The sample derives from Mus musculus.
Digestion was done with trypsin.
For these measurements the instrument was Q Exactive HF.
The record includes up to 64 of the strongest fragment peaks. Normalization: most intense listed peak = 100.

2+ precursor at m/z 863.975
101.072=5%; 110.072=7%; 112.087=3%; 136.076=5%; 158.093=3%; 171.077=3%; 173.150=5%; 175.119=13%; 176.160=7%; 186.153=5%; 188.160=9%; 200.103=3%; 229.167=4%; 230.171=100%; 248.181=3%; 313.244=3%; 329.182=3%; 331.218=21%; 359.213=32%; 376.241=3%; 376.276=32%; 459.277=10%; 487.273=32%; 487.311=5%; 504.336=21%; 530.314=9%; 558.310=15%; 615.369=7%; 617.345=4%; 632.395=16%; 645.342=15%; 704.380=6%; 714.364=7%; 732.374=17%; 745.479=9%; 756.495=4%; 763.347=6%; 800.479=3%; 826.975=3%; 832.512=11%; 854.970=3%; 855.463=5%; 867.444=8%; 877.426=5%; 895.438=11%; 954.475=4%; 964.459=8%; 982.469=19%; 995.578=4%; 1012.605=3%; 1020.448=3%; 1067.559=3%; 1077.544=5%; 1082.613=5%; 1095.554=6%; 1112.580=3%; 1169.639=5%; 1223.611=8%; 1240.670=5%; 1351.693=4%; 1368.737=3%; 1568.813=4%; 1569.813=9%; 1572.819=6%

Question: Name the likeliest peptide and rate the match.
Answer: [+229.1629]-EQASSYSLQQK[+229.1629] 99%

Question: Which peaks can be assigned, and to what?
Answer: 230.171 is intact tag; 487.273 is b2; 376.276 is y1; 359.213 is b1; 504.336 is y2; 331.218 is a1; 982.469 is b7; 732.374 is b5; 632.395 is y3; 558.310 is b3; 645.342 is b4; 895.438 is b6; 832.512 is y5; 459.277 is a2; 745.479 is y4; 530.314 is a3; 964.459 is b7-18; 1223.611 is b9; 867.444 is a6; 714.364 is b5-18; 615.369 is y3-17; 1095.554 is b8; 704.380 is a5; 877.426 is b6-18; 1077.544 is b8-18; 136.076 is immonium Y; 1240.670 is y9; 855.463 is prec-17^2; 1082.613 is y7; 1169.639 is y8; 101.072 is immonium Q; 487.311 is y2-17; 995.578 is y6; 954.475 is a7; 617.345 is a4; 1067.559 is a8; 200.103 is internal QA; 329.182 is internal SLQ; 1368.737 is y10; 854.970 is prec-18^2

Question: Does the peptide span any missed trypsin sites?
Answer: Missed sites: 0.

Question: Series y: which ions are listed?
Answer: y1, y2, y3, y4, y5, y6, y7, y8, y9 and y10.